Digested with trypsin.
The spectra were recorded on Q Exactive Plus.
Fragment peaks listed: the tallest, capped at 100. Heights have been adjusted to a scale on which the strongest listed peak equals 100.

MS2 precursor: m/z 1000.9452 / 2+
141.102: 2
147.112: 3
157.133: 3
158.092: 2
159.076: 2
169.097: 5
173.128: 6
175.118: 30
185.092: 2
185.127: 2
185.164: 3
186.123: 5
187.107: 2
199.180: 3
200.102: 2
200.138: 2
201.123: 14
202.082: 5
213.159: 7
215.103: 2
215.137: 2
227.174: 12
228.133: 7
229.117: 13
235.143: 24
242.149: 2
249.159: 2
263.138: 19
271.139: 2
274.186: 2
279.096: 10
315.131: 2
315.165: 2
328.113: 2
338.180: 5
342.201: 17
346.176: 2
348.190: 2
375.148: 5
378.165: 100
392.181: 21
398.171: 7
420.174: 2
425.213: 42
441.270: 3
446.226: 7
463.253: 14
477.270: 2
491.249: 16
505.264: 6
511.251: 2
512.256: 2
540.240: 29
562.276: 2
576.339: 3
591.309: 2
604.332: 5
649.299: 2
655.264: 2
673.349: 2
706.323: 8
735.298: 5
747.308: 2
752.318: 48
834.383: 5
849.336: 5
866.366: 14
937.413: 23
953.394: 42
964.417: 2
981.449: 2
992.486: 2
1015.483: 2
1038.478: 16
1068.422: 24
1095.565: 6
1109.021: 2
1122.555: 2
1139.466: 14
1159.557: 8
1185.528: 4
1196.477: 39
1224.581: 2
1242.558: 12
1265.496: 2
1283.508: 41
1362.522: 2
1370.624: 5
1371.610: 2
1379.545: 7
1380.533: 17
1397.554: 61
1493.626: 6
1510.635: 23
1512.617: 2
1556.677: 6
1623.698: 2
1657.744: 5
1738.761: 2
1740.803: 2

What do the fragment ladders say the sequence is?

The neutral mass calculated from the precursor m/z 1000.9452 and charge 2+ is 1999.876 Da.

The y series is read from the C-terminus and starts from water plus a proton (19.018):
y1 175.118: +156.100 = R
y2 338.180: +163.062 = Y
y3 425.213: +87.033 = S
y4 540.240: +115.027 = D
y5 655.264: +115.024 = D
y6 752.318: +97.054 = P
y7 866.366: +114.048 = N
y8 953.394: +87.028 = S
y9 1068.422: +115.028 = D
y10 1139.466: +71.044 = A
y11 1196.477: +57.011 = G
y12 1283.508: +87.031 = S
y13 1397.554: +114.046 = N
y14 1510.635: +113.081 = L/I
y16 1738.761: +228.126 = a gap that could be D + L/I, or E + V
MH+ minus the last y ion: 262.12 = a gap that could be V + Y

Reading from the N-terminal end, the b series starts at a proton (1.007):
b2 263.138: +262.131 = a gap that could be V + Y
b3 378.165: +115.027 = D
b4 491.249: +113.084 = L/I
b5 604.332: +113.083 = L/I

Reading, N- to C-terminus: <gap 262.131>DLLNSGADSNPDDSYR (unresolved stretches are given as masses). Each L may be isoleucine.

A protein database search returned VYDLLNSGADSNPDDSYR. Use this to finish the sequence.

The gap of 262.131 is VY, calculated 262.132.
Calculated mass 1999.876 Da; observed 1999.876 Da.

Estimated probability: 99%
Labelled peaks: 158.092 y1-NH3+, 175.118 y1+, 199.180 int. LL-CO, 200.138 int. LN-CO, 201.123 int. DL-CO, 202.082 int. NS, 227.174 int. LL, 228.133 int. LN, 229.117 int. DL, 235.143 a2+, 263.138 b2+, 279.096 int. YD, 315.165 int. LNS, 328.113 int. PDD, 338.180 y2+, 342.201 int. DLL, 378.165 b3+, 392.181 int. YDL, 425.213 y3+, 463.253 a4+, 491.249 b4+, 505.264 int. YDLL, 540.240 y4+, 576.339 a5+, 604.332 b5+, 655.264 y5+, 735.298 y6-NH3+, 747.308 y14-NH3++, 752.318 y6+, 849.336 y7-NH3+, 866.366 y7+, 953.394 y8+, 1068.422 y9+, 1139.466 y10+, 1196.477 y11+, 1265.496 y12-H2O+, 1283.508 y12+, 1379.545 y13-H2O+, 1380.533 y13-NH3+, 1397.554 y13+, 1510.635 y14+, 1738.761 y16+